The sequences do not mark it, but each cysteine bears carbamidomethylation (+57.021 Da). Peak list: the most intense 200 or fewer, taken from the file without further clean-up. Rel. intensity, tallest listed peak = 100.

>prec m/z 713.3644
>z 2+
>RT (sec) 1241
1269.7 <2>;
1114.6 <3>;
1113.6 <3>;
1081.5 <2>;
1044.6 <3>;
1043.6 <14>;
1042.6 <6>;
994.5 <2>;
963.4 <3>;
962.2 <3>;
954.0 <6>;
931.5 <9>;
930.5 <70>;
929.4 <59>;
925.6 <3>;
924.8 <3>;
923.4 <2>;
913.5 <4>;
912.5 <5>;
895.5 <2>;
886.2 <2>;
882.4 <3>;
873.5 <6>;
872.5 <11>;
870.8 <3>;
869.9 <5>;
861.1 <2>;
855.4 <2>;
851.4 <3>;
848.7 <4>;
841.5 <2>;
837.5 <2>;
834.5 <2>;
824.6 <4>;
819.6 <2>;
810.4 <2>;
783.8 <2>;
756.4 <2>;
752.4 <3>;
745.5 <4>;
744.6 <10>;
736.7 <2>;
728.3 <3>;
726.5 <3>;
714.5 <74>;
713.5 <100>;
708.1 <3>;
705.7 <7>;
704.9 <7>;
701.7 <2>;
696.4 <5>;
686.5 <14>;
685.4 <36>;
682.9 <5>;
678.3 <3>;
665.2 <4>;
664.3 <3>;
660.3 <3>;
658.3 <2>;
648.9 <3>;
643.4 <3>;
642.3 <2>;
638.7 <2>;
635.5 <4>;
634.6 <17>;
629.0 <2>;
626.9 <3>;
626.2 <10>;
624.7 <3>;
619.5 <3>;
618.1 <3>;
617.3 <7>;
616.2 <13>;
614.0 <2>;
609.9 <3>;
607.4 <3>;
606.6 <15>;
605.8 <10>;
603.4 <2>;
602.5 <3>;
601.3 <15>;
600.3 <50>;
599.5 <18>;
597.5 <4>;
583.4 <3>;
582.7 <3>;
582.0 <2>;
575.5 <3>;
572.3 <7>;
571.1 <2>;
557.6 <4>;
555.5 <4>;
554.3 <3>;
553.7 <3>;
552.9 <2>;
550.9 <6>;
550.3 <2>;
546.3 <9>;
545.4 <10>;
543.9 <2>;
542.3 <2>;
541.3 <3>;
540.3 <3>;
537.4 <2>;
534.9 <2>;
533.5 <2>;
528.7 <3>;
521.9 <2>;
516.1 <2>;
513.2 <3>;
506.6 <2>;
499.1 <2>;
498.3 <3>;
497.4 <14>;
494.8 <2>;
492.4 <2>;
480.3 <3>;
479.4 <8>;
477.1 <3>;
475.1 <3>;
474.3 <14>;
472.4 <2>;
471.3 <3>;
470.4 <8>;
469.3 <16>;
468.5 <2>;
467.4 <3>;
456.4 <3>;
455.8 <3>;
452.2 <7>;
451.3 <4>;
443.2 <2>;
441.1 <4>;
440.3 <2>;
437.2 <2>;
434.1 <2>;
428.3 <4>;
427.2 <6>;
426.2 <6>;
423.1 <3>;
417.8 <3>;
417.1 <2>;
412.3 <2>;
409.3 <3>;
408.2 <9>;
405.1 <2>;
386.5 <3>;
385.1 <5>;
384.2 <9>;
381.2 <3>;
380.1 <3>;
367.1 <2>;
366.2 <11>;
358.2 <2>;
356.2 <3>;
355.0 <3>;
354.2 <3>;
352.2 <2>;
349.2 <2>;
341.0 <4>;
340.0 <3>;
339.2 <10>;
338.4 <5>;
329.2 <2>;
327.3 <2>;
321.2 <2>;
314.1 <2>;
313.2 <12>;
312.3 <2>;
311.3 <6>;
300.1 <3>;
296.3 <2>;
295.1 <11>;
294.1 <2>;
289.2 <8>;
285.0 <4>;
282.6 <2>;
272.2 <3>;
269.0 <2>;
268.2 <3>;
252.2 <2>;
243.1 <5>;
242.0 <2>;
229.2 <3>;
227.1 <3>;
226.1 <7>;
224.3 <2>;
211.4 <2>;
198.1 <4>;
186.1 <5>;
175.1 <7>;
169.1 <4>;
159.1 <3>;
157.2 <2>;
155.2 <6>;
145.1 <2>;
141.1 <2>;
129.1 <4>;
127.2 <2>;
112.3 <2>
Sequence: ASGPAIGQQAAGQNR, firm, 99%
Modified residues: none | Molecular formula: C57H96N22O21 | Calculated mass: 1424.7120 Da | Intensity explained: 24% | Bond coverage: 12 of 14 | From protein: Putative NADH dehydrogenase (Ubiquinone) 1 alpha subcomplex (TK0001_4682, A0A2N9AVD7) | Residues: 366-380 | Neutral mass: 1424.714 Da | Stretches of unproven order: A1-S2, G12-Q13
Matched peaks: b2-H2O 141.1; b2 159.1; y1 175.1; b3-H2O 198.1; y2 289.2; b4-H2O 295.1; b4 313.2; b5-H2O 366.2; b5-H2O 13C 367.1; b5 384.2; a6 469.3; y4 474.3; y4 13C 475.1; b6-H2O 479.4; b6-H2O 13C 480.3; b6 497.4; b6 13C 498.3; y5 545.4; b7 554.3; y12^2+ 605.8; y6 616.2; y6 13C 617.3; y13^2+ 634.6; y7 744.6; y7 13C 745.5; y8 872.5; y8 13C 873.5; y9 929.4; y10 1042.6; y11 1113.6

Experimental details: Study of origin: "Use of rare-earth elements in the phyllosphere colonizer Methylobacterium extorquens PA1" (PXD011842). Species of origin: Methylorubrum extorquens PA1. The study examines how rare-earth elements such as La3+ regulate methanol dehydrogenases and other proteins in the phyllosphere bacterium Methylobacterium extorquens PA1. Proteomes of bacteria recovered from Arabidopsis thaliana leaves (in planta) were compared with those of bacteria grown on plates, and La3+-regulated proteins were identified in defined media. Proteins were digested with trypsin. These are HCD spectra acquired on Orbitrap Fusion. Fragment tolerance: 0.5 m/z.